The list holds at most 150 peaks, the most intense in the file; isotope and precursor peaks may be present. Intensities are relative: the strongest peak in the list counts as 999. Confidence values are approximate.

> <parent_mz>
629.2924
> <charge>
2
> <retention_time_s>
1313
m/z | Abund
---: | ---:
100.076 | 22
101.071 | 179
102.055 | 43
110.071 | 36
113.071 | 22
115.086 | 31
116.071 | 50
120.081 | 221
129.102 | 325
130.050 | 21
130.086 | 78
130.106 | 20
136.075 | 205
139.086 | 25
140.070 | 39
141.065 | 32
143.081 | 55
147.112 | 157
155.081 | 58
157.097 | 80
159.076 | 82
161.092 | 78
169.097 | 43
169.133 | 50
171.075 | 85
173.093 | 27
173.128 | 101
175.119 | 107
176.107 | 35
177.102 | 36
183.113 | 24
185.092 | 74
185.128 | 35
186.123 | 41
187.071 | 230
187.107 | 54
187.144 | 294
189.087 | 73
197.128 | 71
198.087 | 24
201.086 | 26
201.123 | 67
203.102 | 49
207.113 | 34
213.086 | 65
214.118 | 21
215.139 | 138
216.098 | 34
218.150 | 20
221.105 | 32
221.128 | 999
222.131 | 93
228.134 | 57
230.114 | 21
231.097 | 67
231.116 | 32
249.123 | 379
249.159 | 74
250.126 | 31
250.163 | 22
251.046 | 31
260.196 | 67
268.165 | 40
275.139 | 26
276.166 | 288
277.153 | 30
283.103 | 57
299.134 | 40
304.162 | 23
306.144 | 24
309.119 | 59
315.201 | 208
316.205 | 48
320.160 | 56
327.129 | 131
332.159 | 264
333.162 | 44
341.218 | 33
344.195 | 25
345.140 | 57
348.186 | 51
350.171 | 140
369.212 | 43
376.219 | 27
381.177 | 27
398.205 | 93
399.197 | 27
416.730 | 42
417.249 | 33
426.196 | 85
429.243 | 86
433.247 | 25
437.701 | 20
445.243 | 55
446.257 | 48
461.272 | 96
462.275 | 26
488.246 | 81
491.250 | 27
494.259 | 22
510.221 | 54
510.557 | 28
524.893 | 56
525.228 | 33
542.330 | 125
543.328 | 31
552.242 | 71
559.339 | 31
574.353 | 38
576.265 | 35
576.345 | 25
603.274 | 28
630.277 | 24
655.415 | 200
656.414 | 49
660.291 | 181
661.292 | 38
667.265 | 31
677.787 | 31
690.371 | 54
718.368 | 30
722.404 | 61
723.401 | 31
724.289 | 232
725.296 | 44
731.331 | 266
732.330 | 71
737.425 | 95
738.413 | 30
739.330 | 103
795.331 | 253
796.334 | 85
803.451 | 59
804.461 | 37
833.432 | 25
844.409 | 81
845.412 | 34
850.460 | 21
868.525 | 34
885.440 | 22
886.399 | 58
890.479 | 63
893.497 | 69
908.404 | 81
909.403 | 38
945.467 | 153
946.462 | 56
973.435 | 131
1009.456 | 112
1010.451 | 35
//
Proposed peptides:
1) TFTLAGDM(ox)ETR: 99%
Molecular formula: C52H84N14O20S
Explained intensity: 38%
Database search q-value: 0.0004
Precursor neutral mass: 1256.570 Da
Explained peaks:
y1	175.119
y2	276.166
y4	552.242
y5	667.265
y6	724.289
y7	795.331
y8	908.404
y9	1009.456
b2	249.123
b3	350.171
y4-CH4SO	488.246
y5-CH4SO	603.274
y6-CH4SO	660.291
y7-CH4SO	731.331
y8-CH4SO	844.409
b2-H2O	231.116
b3-H2O	332.159
b4-H2O	445.243
a2	221.128
Imm-E	102.055
Imm-F	120.081
a2 13C	222.131
b2 13C	250.126
b3-H2O 13C	333.162
y6-CH4SO 13C	661.292
y6 13C	725.296
y7-CH4SO 13C	732.330
y7 13C	796.334
y8-CH4SO 13C	845.412
y8 13C	909.403
y9 13C	1010.451

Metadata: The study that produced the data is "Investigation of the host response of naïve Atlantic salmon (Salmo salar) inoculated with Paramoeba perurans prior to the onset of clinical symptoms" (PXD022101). Sample origin: Salmo salar. Sample conditions: material: blood serum. Enzymatic digestion was performed using trypsin. Fragmentation was carried out by HCD, with Q Exactive as the instrument.